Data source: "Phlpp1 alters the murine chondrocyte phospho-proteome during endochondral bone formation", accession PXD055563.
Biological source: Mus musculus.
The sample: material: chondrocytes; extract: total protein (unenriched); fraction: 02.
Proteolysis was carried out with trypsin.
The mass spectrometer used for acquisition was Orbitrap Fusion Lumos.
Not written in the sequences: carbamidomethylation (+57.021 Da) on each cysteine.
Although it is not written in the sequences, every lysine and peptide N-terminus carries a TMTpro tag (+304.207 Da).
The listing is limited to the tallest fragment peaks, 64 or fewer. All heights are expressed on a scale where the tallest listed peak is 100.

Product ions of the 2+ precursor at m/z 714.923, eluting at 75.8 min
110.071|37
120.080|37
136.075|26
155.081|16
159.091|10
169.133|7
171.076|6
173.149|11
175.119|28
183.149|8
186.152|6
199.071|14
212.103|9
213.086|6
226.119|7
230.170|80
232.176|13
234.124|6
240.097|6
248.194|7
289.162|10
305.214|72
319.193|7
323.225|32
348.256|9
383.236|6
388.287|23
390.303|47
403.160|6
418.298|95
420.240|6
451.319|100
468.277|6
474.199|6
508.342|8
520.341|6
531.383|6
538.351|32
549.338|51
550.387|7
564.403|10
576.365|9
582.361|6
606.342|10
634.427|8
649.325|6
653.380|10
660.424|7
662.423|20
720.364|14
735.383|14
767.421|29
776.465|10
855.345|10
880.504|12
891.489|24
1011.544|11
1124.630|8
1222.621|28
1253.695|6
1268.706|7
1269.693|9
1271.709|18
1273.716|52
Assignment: LMLNDSK
Confidence in the match: 99%
Not ruled out: n/a
Calculated monoisotopic mass: 1427.8303 Da | Cleavages seen: 6 of 6 | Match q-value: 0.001 | Protein: E3 ubiquitin-protein ligase UBR2 (Ubr2, Q6WKZ8) | Organism: Mus musculus | Observed mass: 1427.831 Da | Residues the ladder does not order: none
Interpreted peaks:
305.214 → tag ion
390.303 → a1
418.298 → b1
451.319 → y1
474.199 → internal-MLND
520.341 → y2-H2O
538.351 → y2
549.338 → b2
634.427 → a3
653.380 → y3
662.423 → b3
767.421 → y4
776.465 → b4
880.504 → y5
891.489 → b5
1011.544 → y6